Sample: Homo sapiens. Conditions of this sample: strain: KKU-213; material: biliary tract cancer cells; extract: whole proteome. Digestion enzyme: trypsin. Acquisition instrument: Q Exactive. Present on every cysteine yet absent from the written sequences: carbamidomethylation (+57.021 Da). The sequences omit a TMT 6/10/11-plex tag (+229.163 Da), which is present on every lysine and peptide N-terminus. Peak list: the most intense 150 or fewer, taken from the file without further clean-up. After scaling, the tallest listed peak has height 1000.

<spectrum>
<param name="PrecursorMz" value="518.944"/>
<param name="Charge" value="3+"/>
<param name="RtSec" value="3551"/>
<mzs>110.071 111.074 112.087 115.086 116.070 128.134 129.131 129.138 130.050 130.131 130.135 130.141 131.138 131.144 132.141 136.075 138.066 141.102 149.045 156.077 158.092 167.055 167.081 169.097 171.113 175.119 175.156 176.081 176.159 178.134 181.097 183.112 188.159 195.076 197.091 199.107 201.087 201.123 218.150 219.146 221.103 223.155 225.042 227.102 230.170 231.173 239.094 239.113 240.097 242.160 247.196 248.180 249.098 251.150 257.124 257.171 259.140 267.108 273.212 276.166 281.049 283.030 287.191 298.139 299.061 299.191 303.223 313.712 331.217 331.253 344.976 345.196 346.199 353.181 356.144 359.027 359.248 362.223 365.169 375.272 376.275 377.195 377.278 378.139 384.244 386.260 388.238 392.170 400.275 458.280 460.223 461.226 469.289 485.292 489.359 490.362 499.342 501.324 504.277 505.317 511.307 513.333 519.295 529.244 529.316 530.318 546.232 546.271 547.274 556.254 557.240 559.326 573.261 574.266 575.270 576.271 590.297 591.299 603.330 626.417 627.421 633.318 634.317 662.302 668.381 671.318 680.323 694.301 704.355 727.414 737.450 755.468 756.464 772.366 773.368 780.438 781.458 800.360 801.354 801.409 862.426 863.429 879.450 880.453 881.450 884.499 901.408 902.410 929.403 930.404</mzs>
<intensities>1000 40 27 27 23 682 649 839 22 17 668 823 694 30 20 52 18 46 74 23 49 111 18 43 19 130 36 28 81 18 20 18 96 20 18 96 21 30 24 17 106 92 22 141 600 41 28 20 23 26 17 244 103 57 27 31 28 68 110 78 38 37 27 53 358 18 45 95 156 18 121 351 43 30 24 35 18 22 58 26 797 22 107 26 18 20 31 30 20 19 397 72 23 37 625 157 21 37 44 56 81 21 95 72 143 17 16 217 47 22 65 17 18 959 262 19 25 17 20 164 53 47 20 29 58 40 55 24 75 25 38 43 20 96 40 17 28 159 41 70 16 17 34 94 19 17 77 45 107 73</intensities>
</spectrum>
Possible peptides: {"N[Deamidated]DNPEEHLK": "99%"}
Mods: deamidation on N1
Formula: C61[13C]8H109N15[15N]2O23
Theoretical neutral mass: 1553.8091 Da
Source protein: Transport and Golgi organization protein 1 homolog (MIA3, Q5JRA6)
Location: 855-863
Protein's organism: Homo sapiens
Marked peaks:
imm H: 110.071
imm H isotope: 111.074
reporter ion: 128.134
reporter ion: 129.131
reporter ion: 129.138
reporter ion: 130.131
reporter ion: 130.135
reporter ion: 130.141
reporter ion: 131.138
reporter ion: 131.144
reporter ion isotope: 132.141
PE-28 internal: 199.107
HL-28 internal: 223.155
PE internal: 227.102
intact tag: 230.170
intact tag isotope: 231.173
EH-28 internal: 239.113
EH-18 internal: 249.098
HL internal: 251.150
EH internal: 267.108
y3^2+: 313.712
b1: 345.196
b1 isotope: 346.199
PEE internal: 356.144
y1-17: 359.248
y1: 376.275
y1 isotope: 377.278
b2: 460.223
b2 isotope: 461.226
y2: 489.359
y2 isotope: 490.362
a3: 546.271
a3 isotope: 547.274
b3-18: 556.254
b3-17: 557.240
b3: 574.266
b3 isotope: 575.270
b3 2nd isotope: 576.271
y3: 626.417
y3 isotope: 627.421
b4: 671.318
y4-18: 737.450
a5: 772.366
a5 isotope: 773.368
b5: 800.360
y5: 884.499
a6: 901.408
a6 isotope: 902.410
b6: 929.403
b6 isotope: 930.404